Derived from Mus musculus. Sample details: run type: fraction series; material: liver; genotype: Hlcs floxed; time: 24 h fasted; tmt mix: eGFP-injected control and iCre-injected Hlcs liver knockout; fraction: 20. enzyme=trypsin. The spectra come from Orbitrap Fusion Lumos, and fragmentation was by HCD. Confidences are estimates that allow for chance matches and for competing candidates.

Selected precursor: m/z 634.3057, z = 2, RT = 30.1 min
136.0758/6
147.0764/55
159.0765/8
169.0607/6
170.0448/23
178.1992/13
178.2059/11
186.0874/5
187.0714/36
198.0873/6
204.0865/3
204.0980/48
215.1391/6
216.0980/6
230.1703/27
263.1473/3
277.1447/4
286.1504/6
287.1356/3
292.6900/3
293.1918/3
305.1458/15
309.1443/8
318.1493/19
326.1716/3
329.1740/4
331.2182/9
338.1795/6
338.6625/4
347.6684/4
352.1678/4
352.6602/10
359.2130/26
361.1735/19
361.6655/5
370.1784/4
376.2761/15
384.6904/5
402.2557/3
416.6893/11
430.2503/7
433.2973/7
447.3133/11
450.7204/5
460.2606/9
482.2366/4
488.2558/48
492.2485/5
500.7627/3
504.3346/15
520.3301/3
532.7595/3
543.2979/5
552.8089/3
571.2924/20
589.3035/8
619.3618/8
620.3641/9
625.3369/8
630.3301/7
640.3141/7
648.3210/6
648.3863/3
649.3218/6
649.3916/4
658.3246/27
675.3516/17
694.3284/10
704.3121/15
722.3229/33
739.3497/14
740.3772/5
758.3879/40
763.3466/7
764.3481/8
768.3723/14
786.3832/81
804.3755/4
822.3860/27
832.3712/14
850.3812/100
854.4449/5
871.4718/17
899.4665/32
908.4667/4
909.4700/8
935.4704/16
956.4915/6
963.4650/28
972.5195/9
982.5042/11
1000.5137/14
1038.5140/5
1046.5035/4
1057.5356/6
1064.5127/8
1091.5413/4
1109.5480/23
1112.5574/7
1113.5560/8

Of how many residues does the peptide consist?
9 amino acid residues.

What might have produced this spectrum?
(tmt)-EEM(ox)SQLTGQ
P(correct): 99%

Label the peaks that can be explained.
147.0764: y1, 204.0980: y2, 305.1458: y3, 359.2130: b1, 488.2558: b2, 722.3229: b4, 850.3812: b5, 963.4650: b6, 1064.5127: b7, 186.0874: y2-H2O, 187.0714: y2-NH3, 287.1356: y3-H2O, 571.2924: b3-CH4SO, 658.3246: b4-CH4SO, 704.3121: b4-H2O, 786.3832: b5-CH4SO, 832.3712: b5-H2O, 899.4665: b6-CH4SO, 1000.5137: b7-CH4SO, 1046.5035: b7-H2O, 1057.5356: b8-CH4SO, 331.2182: a1, 460.2606: a2, 694.3284: a4, 822.3860: a5, 935.4704: a6, 230.1703: intact tag

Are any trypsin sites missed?
None.

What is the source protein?
Keratin, type I cytoskeletal 9 (Krt9, Q6RHW0), residues 272 to 280; the same sequence is also encoded elsewhere (other genes: 1).

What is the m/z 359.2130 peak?
The ion observed at m/z 359.2130 is b1. It represents the first residue (E), charge 1+.

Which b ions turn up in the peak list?
b1, b2, b4, b5, b6 and b7.